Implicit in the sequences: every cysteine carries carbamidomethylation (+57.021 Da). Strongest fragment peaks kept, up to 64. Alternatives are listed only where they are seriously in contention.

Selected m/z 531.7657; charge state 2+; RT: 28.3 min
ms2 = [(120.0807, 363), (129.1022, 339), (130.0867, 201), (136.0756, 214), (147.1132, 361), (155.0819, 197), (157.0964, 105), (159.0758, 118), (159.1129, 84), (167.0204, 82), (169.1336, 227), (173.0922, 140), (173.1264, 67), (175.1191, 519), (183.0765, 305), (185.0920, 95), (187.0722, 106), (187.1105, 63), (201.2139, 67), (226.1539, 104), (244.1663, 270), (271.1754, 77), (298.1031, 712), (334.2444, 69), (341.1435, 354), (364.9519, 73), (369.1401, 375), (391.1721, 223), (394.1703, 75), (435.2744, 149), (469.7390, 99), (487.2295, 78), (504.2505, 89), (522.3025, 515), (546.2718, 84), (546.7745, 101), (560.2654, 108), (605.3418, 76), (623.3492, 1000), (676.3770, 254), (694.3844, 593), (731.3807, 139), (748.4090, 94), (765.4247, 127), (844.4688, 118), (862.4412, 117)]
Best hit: [Gln->pyro-Glu]-QADAATSFLR - 99%
Modifications: cyclisation to pyroglutamate on the N-terminus | Order taken from the database: Q1-A2, F8-L9
Peaks accounted for: y5 at 623.3492 | b3 at 298.1031 | y6 at 694.3844 | y1 at 175.1191 | y4 at 522.3025 | b4 at 369.1401 | imm(F) at 120.0807 | a4 at 341.1435 | b2 at 183.0765 | y6-H2O at 676.3770 | a2 at 155.0819 | y3 at 435.2744 | internal AT at 173.0922 | y7 at 765.4247 | internal AD-CO at 159.0758 | y8-H2O at 862.4412 | internal AD at 187.0722 | y2-NH3 at 271.1754 | y5-H2O at 605.3418

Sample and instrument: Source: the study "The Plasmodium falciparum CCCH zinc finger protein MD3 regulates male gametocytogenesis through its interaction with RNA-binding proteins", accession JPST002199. The sample: organism: Plasmodium falciparum. The proteins were cleaved with trypsin. Fragmentation: HCD.